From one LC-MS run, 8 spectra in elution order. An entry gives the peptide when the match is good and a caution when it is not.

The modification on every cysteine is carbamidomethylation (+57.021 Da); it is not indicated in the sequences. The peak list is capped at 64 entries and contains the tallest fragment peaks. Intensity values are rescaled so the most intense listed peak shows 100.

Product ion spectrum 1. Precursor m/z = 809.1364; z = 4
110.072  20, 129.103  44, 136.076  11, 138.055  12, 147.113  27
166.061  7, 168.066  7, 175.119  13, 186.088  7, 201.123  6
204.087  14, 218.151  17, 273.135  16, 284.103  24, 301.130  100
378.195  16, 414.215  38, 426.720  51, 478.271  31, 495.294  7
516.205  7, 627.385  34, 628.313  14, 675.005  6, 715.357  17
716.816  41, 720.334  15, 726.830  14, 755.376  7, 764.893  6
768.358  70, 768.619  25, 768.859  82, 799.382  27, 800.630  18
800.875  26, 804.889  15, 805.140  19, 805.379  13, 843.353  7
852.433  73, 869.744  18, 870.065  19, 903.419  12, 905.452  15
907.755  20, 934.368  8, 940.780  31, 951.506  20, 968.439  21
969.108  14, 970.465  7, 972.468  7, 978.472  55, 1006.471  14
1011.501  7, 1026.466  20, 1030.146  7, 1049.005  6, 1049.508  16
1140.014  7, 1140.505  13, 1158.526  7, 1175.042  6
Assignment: YHLVDKEHDSAEGSHVSGQSN[+0.9840]GRDPQALAK
Confidence: 0.80
Competing matches: YHLVDKEHDSAEGSHVSGQ[+0.9840]SNGRDPQALAK (0.05)
Species: Homo sapiens
Fragment assignments for the first candidate: 110.072 is H immonium, 129.103 is y1-H2O, 136.076 is Y immonium, 147.113 is y1, 201.123 is y2-NH3, 218.151 is y2, 273.135 is a2, 301.130 is b2, 414.215 is b3, 478.271 is y9²⁺, 627.385 is y6, 628.313 is b5, 715.357 is y14²⁺, 764.893 is y15²⁺, 804.889 is precursor-NH3⁴⁺, 805.140 is precursor-NH3⁴⁺ iso1, 905.452 is y18²⁺, 907.755 is y26³⁺, 940.780 is y27³⁺, 968.439 is b27³⁺, 978.472 is y28³⁺, 1049.005 is y21²⁺, 1140.014 is b21²⁺, 1175.042 is y23²⁺

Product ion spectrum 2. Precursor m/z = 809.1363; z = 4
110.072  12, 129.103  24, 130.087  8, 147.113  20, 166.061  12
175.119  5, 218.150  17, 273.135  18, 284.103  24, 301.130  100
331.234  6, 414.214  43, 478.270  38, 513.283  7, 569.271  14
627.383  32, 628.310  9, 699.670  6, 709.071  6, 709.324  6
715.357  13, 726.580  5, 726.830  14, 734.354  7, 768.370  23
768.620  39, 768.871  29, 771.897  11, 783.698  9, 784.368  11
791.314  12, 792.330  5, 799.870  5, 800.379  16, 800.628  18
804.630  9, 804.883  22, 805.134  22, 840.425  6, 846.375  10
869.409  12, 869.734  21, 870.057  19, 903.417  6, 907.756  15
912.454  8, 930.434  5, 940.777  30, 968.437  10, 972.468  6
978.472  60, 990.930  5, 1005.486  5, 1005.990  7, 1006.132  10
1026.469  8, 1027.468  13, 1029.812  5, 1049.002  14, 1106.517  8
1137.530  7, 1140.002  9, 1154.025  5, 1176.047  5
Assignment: YHLVDKEHDSGEGSHISGQSN[+0.9840]GRDPQALAK
Confidence: 0.95
Calculated mass: 3232.5133 Da | Share of listed intensity explained: 76% | Species: Homo sapiens | Residues whose order the peaks leave open: K6-E7, G11-E12, G13-S14, S17-N21, G22-D24, P25-A27
Fragment assignments: 110.072 is H immonium, 129.103 is y1-H2O, 130.087 is y1-NH3, 147.113 is y1, 218.150 is y2, 273.135 is a2, 301.130 is b2, 331.234 is y3, 414.214 is b3, 478.270 is y9²⁺, 513.283 is b4, 569.271 is b9²⁺, 627.383 is y6, 628.310 is b5, 699.670 is y21³⁺, 715.357 is y14²⁺, 768.370 is y29⁴⁺, 768.620 is y29⁴⁺ iso1, 768.871 is y29⁴⁺ iso2, 771.897 is y15²⁺, 783.698 is y23³⁺, 804.630 is precursor-H2O⁴⁺, 804.883 is precursor-NH3⁴⁺, 805.134 is precursor-NH3⁴⁺ iso1, 840.425 is y16²⁺, 846.375 is b15²⁺, 869.409 is y25³⁺, 907.756 is y26³⁺, 912.454 is y18²⁺, 940.777 is y27³⁺, 968.437 is b27³⁺, 978.472 is y28³⁺, 1005.486 is y20²⁺, 1005.990 is y20²⁺ iso1, 1006.132 is b28³⁺, 1029.812 is b29³⁺, 1049.002 is y21²⁺, 1106.517 is y22²⁺, 1137.530 is b9, 1140.002 is b21²⁺

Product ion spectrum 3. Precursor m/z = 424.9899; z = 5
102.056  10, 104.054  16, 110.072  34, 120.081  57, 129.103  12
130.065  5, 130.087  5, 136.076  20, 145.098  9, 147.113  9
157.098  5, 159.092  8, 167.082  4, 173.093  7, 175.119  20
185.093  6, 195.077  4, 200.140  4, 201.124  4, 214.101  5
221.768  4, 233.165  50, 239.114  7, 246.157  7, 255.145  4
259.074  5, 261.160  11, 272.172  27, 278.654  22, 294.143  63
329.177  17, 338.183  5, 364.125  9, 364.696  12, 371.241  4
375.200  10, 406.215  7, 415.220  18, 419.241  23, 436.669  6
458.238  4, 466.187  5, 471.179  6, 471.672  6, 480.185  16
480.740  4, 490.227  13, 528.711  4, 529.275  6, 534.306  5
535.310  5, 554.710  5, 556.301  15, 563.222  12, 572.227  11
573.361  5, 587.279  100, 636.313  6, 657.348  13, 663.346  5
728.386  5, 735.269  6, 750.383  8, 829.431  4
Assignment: EN[+0.9840]HGQADHSPSMTATHFPR
Confidence: 0.70
Competing matches: ENHGQ[+0.9840]ADHSPSMTATHFPR (0.20)
Fragment assignments for the first candidate: 102.056 is a1, 104.054 is M immonium, 110.072 is H immonium, 120.081 is F immonium, 145.098 is int. TA-CO, 157.098 is int. SP-CO, 167.082 is int. SP-H2O, 173.093 is int. TA, 175.119 is y1, 185.093 is int. SP, 239.114 is int. TH, 255.145 is y2-NH3, 272.172 is y2, 278.654 is y4²⁺, 329.177 is y5²⁺, 364.125 is b3-H2O, 364.696 is y6²⁺, 406.215 is y7-H2O²⁺, 415.220 is y7²⁺, 419.241 is y3, 436.669 is b8-H2O²⁺, 480.185 is b9-H2O²⁺, 480.740 is y8²⁺, 528.711 is b10-H2O²⁺, 556.301 is y4, 572.227 is b11-H2O²⁺, 657.348 is y5, 728.386 is y6, 735.269 is b7-H2O, 829.431 is y7

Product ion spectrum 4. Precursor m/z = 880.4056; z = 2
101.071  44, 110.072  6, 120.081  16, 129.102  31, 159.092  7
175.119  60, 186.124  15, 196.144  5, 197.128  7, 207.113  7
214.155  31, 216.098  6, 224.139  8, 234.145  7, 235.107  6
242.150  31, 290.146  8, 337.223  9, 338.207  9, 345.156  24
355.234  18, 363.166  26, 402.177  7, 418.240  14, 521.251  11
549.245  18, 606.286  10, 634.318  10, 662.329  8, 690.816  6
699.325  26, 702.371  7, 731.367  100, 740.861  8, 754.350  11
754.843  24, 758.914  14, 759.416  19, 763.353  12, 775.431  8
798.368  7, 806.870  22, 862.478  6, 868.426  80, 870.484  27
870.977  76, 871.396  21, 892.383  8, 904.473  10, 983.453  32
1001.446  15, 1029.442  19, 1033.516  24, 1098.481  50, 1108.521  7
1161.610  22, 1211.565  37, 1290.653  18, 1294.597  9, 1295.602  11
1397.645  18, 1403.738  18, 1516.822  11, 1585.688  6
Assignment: FSQWLDDHPSEKDR
Confidence: 0.99
Calculated mass: 1758.7962 Da | Share of listed intensity explained: 62% | Species: Homo sapiens | Residues whose order the peaks leave open: S10-E11
Fragment assignments: 101.071 is Q immonium, 110.072 is H immonium, 120.081 is F immonium, 159.092 is W immonium, 175.119 is y1, 207.113 is a2, 216.098 is int. SQ, 235.107 is b2, 290.146 is y2, 345.156 is b3-H2O, 363.166 is b3, 402.177 is int. SQW, 418.240 is y3, 521.251 is a4, 549.245 is b4, 606.286 is y10²⁺, 634.318 is y5, 662.329 is b5, 690.816 is y11-NH3²⁺, 699.325 is y11²⁺, 731.367 is y6, 754.350 is y12-H2O²⁺, 754.843 is y12-NH3²⁺, 763.353 is y12²⁺, 806.870 is y13²⁺, 868.426 is y7, 871.396 is precursor-H2O²⁺, 892.383 is b7, 983.453 is y8, 1001.446 is a8, 1029.442 is b8, 1098.481 is y9, 1211.565 is y10, 1397.645 is y11, 1585.688 is b13
Probable co-eluting peptide: QIILEKEETEELKR, 2+, precursor 879.49. Ions: 242.150 is b2, 355.234 is b3, 775.431 is y6, 904.473 is y7, 1033.516 is y8, 1161.610 is y9, 1290.653 is y10, 1403.738 is y11, 1516.822 is y12

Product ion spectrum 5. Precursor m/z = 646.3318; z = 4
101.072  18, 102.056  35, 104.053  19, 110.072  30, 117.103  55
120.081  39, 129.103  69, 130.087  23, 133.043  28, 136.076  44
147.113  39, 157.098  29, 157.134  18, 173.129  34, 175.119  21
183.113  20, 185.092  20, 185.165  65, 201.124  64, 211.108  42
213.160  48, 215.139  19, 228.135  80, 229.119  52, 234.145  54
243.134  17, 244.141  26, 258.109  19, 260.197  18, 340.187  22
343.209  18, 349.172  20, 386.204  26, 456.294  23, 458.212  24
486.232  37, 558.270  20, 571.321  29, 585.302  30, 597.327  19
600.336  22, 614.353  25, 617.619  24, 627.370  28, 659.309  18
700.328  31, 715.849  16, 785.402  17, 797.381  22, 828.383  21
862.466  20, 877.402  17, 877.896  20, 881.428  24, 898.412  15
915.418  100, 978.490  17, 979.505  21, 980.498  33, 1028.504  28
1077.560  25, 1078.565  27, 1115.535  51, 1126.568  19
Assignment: VQETGEIKEPLEISISQDVHDSK via the M+1 peak
Confidence: 0.90
Calculated mass: 2580.2919 Da | Share of listed intensity explained: 40% | Species: Homo sapiens | Residues whose order the peaks leave open: V1-Q2, E3-I13
Fragment assignments: 101.072 is Q immonium, 102.056 is E immonium, 110.072 is H immonium, 129.103 is y1-H2O, 130.087 is y1-NH3, 147.113 is y1, 211.108 is b2-NH3, 228.135 is b2, 234.145 is y2, 340.187 is int. EPL, 349.172 is y3, 458.212 is y8²⁺, 486.232 is y4, 558.270 is y10²⁺, 585.302 is y5, 700.328 is y6, 785.402 is y21³⁺, 828.383 is y7, 915.418 is y8, 1028.504 is y9, 1115.535 is y10

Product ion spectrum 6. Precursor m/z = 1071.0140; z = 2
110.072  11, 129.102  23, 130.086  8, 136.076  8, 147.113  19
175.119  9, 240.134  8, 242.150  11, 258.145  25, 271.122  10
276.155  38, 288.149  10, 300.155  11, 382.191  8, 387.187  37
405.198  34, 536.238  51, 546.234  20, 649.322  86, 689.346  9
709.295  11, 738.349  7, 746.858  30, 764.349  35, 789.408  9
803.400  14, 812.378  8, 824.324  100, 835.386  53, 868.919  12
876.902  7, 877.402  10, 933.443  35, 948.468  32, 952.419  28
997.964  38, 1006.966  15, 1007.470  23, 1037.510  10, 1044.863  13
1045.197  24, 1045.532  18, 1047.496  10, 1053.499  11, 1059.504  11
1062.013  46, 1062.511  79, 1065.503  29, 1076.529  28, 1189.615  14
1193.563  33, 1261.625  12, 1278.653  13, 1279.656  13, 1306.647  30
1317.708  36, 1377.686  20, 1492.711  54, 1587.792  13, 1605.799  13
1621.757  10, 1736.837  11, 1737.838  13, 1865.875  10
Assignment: MREEYDKIQIADLMEEK
Confidence: 0.99
Calculated mass: 2140.0180 Da | Share of listed intensity explained: 87% | Species: Homo sapiens | Residues whose order the peaks leave open: M1-R2
Fragment assignments: 129.102 is y1-H2O, 130.086 is y1-NH3, 136.076 is Y immonium, 147.113 is y1, 242.150 is int. IQ, 258.145 is y2-H2O, 271.122 is b2-NH3, 276.155 is y2, 288.149 is b2, 300.155 is int. IAD, 387.187 is y3-H2O, 405.198 is y3, 536.238 is y4, 546.234 is b4, 649.322 is y5, 689.346 is b11²⁺, 709.295 is b5, 738.349 is b12-NH3²⁺, 746.858 is b12²⁺, 764.349 is y6, 803.400 is b13²⁺, 824.324 is b6, 835.386 is y7, 868.919 is b14²⁺, 933.443 is b15²⁺, 948.468 is y8, 952.419 is b7, 997.964 is b16²⁺, 1037.510 is a8, 1047.496 is b8-H2O, 1059.504 is y9-NH3, 1062.013 is precursor-H2O²⁺, 1062.511 is precursor-NH3²⁺, 1065.503 is b8, 1076.529 is y9, 1189.615 is y10, 1193.563 is b9, 1278.653 is a10, 1279.656 is a10 iso1, 1306.647 is b10, 1317.708 is y11, 1377.686 is b11, 1492.711 is b12, 1587.792 is b13-H2O, 1605.799 is b13, 1736.837 is b14, 1737.838 is b14 iso1, 1865.875 is b15

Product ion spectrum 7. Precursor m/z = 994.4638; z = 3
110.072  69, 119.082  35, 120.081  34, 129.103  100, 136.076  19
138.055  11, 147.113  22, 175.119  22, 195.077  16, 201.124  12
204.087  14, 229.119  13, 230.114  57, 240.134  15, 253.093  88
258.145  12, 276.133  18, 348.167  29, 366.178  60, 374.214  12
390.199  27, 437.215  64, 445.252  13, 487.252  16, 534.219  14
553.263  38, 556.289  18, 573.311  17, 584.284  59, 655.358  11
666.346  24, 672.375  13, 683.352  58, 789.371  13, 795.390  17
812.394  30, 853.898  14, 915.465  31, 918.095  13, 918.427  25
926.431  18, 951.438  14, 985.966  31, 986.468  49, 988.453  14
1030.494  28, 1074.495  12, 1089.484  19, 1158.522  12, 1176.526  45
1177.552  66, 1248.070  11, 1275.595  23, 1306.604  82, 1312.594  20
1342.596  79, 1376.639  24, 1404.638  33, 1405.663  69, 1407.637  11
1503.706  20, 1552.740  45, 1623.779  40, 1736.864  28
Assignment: TQKEENEEQSFKVEVSYMEIYNEK
Confidence: 0.99
Calculated mass: 2980.3648 Da | Share of listed intensity explained: 34% | Species: Homo sapiens | Residues whose order the peaks leave open: T1-Q2, E5-K12, N22-E23
Fragment assignments: 120.081 is F immonium, 129.103 is y1-H2O, 136.076 is Y immonium, 147.113 is y1, 230.114 is b2, 258.145 is y2-H2O, 390.199 is y3, 487.252 is b4, 553.263 is y4, 666.346 is y5, 789.371 is b13²⁺, 795.390 is y6, 853.898 is b14²⁺, 918.095 is y22³⁺, 918.427 is y22³⁺ iso1, 926.431 is y7, 988.453 is precursor-H2O³⁺, 1089.484 is y8, 1158.522 is b19²⁺, 1176.526 is y9, 1248.070 is y20²⁺, 1275.595 is y10, 1312.594 is y21²⁺, 1376.639 is y22²⁺, 1404.638 is y11, 1503.706 is y12

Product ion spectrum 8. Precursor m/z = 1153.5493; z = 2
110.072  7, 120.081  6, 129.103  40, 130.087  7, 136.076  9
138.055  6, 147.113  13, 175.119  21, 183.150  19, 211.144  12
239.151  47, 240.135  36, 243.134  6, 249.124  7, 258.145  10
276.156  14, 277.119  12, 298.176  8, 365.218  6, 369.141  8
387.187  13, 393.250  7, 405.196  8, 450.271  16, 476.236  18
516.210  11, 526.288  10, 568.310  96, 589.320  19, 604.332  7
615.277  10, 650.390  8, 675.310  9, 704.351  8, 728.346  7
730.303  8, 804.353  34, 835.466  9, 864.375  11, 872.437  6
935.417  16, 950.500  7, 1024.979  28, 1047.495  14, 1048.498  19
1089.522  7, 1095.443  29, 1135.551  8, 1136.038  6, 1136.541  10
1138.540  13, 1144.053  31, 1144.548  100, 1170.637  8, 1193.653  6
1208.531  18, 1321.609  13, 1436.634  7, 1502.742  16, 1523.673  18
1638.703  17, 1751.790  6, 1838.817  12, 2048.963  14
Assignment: Q[+0.9840]KPISIDSDLLCACDLAEEK
Confidence: 0.90
Competing matches: QKPISIDSDLLCACDLAEEK via the M+1 peak (0.10)
Calculated mass: 2305.0818 Da | Share of listed intensity explained: 54% | Species: Homo sapiens | Residues whose order the peaks leave open: Q1-K2, P3-I4
Fragment assignments for the first candidate: 129.103 is y1-H2O, 130.087 is y1-NH3, 147.113 is y1, 183.150 is int. PI-CO, 211.144 is int. PI, 240.135 is b2-H2O, 258.145 is b2, 276.156 is y2, 298.176 is int. PIS, 387.187 is y3-H2O, 405.196 is y3, 450.271 is b4-H2O, 476.236 is y4, 526.288 is int. PISID, 589.320 is y5, 650.390 is b6-H2O, 704.351 is y6, 864.375 is y7, 935.417 is y8, 1024.979 is y18²⁺, 1095.443 is y9, 1144.548 is precursor-H2O²⁺, 1193.653 is b11-H2O, 1208.531 is y10, 1321.609 is y11, 1436.634 is y12, 1523.673 is y13, 1638.703 is y14, 1751.790 is y15, 1838.817 is y16, 2048.963 is y18

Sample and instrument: The sample was sourced from Homo sapiens. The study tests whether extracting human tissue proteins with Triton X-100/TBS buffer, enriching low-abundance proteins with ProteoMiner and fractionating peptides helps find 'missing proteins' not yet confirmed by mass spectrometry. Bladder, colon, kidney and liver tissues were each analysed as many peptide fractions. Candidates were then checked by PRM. The sample: material: bladder tissue; method: LC-MS/MS, Q Exactive HF. Protease used: trypsin. MS2 fragmentation method: HCD.